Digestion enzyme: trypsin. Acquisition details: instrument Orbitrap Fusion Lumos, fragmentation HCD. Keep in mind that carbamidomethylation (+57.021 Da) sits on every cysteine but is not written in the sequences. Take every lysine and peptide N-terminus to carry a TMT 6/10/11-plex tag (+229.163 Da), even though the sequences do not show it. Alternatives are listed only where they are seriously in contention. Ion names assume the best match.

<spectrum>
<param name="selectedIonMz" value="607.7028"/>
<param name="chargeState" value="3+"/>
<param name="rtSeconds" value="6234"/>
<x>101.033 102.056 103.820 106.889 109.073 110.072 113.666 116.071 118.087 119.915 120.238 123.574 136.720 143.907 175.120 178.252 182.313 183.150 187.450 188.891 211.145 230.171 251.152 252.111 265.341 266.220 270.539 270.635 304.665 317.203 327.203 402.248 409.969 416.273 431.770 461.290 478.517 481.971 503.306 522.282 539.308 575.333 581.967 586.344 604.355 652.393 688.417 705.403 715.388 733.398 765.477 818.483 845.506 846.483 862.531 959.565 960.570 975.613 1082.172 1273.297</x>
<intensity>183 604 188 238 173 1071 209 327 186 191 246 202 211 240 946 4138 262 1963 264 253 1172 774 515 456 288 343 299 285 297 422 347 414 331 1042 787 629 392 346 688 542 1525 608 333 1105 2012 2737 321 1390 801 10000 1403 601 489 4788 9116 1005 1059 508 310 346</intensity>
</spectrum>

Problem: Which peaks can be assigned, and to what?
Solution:
b5 733.398
y7 862.531
b6 846.483
y5 652.393
b4 604.355
int. LP-CO 183.150
y4 539.308
y6 765.477
a5 705.403
int. LP 211.145
b4-H2O 586.344
Imm-H 110.072
b7+i 960.570
b2 416.273
b7 959.565
y1 175.120
b5-H2O 715.388
y7²⁺ 431.770
intact tag 230.171
b3 503.306
int. PILH 461.290
int. PILHN 575.333
Imm-E 102.056
a6 818.483
y4-NH3 522.282
int. LH 251.152
y8 975.613
y7-NH3 845.506
int. HN 252.111
b1 317.203
y3 402.248
int. PILHNI 688.417

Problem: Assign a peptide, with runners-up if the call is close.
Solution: SVSTELLPILHNIR 99%

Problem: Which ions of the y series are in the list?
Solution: y1, y3, y4, y5, y6, y7 and y8.

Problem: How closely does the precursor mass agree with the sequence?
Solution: The calculated m/z comes out at 607.6980, for an error of +7.8 ppm.

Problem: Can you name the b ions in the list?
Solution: b1, b2, b3, b4, b5, b6 and b7.